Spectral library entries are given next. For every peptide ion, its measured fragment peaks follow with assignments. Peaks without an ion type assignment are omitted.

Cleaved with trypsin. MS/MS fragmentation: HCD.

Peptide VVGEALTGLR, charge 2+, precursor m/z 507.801
```
816.458[100] "y8"
171.150[56] "a2"
630.394[23] "y6"
175.119[21] "y1"
199.144[15] "b2"
915.528[12] "y9"
559.359[10] "y5"
446.273[7] "y4"
759.436[5] "y7"
258.108[5] "GEA internal"
102.055[4] "immonium E"
256.166[3] "b3"
286.140[3] "VGE internal"
429.244[3] "y4-NH3"
112.087[3] "immonium R-NH3"
288.204[3] "y2"
158.093[2] "y1-NH3"
345.223[2] "y3"
```
Confidence in the match: very high, 99%

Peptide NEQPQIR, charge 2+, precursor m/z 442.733
```
513.315[100] "y4"
641.374[33] "y5"
175.119[26] "y1"
216.098[25] "a2"
244.093[18] "b2"
101.071[16] "immonium Q"
102.055[16] "immonium E"
624.348[11] "y5-NH3"
226.083[9] "b2-H2O"
496.288[9] "y4-NH3"
288.203[6] "y2"
257.161[6] "y4²⁺"
372.151[6] "b3"
112.087[5] "immonium R-NH3"
158.092[5] "y1-NH3"
770.417[5] "y6"
355.125[4] "b3-NH3"
227.067[4] "b2-NH3"
416.263[4] "y3"
399.235[4] "y3-NH3"
271.176[3] "y2-NH3"
752.410[2] "y6-H2O"
354.143[2] "b3-H2O"
339.204[2] "PQI internal"
```
Confidence in the match: very high, 99%

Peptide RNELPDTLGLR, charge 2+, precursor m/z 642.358
```
633.845[100] "precursor-NH3²⁺"
559.357[72] "y5"
725.359[65] "b6"
175.119[44] "y1"
771.437[27] "y7"
1127.607[25] "y10"
996.513[22] "b9"
400.194[18] "b3"
884.521[17] "y8"
633.353[17] "precursor-H2O²⁺"
157.109[16] "y1-H2O"
1081.601[15] "a10"
826.406[15] "b7"
513.279[13] "b4"
216.098[13] "NE-CO internal"
328.199[12] "y3-NH3"
158.093[11] "y1-NH3"
1109.597[11] "b10"
708.331[10] "b6-NH3"
112.087[9] "immonium R-NH3"
911.499[9] "a8"
383.168[8] "b3-NH3"
1013.561[8] "y9"
215.140[8] "TL internal"
1110.587[7] "y10-NH3"
187.145[7] "TL-CO internal"
939.493[7] "b8"
143.118[7] "LG-CO internal"
372.197[5] "a3"
254.124[5] "b2-NH3"
271.176[5] "y2-NH3"
496.248[4] "b4-NH3"
413.705[4] "b7²⁺"
329.182[4] "y6-NH3²⁺"
171.112[4] "LG internal"
271.150[4] "b2"
979.477[3] "b9-NH3"
461.242[3] "b8-H2O²⁺"
808.388[3] "b7-H2O"
1092.564[3] "b10-NH3"
357.175[3] "NEL internal"
345.223[3] "y3"
809.377[3] "b7-NH3"
197.128[3] "TL-H2O internal"
458.304[3] "y4"
226.082[2] "NE-H2O internal"
441.279[2] "y4-NH3"
244.092[2] "NE internal"
288.203[2] "y2"
```
Confidence in the match: very high, 99%

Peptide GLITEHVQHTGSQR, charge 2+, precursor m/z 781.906
```
813.396[100] "y7"
912.465[72] "y8"
1049.523[61] "y9"
1279.612[47] "y11"
525.266[45] "y9²⁺"
640.311[41] "y11²⁺"
685.336[37] "y6"
651.347[27] "b6"
1178.567[25] "y10"
110.071[24] "immonium H"
548.279[22] "y5"
750.416[21] "b7"
589.787[18] "y10²⁺"
143.118[17] "a2"
623.350[16] "a6"
696.851[14] "y12²⁺"
795.388[14] "y7-H2O"
175.119[13] "y1"
796.368[12] "y7-NH3"
447.232[12] "y4"
237.135[12] "HV internal"
385.245[10] "b4"
284.197[10] "b3"
772.903[10] "precursor-H2O²⁺"
773.392[9] "precursor-NH3²⁺"
1392.694[8] "y12"
367.234[8] "b4-H2O"
1098.565[7] "b10-H2O"
631.799[7] "y11-NH3²⁺"
722.419[7] "a7"
687.855[7] "y12-H2O²⁺"
878.482[7] "b8"
215.139[7] "IT internal"
171.114[5] "b2"
```
Confidence in the match: very high, 99%

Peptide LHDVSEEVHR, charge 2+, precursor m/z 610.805
```
970.459[100] "y8"
251.150[50] "b2"
554.262[50] "y9²⁺"
855.432[36] "y7"
110.071[34] "immonium H"
756.364[32] "y6"
366.177[22] "b3"
223.156[21] "a2"
253.093[17] "HD internal"
175.119[14] "y1"
953.436[7] "y8-NH3"
669.333[6] "y5"
540.290[6] "y4"
545.257[5] "y9-H2O²⁺"
411.246[5] "y3"
312.178[4] "y2"
295.152[4] "y2-NH3"
352.161[3] "HDV internal"
465.245[3] "b4"
952.445[3] "y8-H2O"
348.166[2] "b3-H2O"
1107.520[2] "y9"
437.252[2] "a4"
810.361[2] "b7"
910.429[1] "b8 iso1"
909.428[1] "b8"
545.751[1] "y9-NH3²⁺"
739.342[1] "y6-NH3"
601.799[1] "precursor-H2O²⁺"
```
Confidence in the match: very high, 99%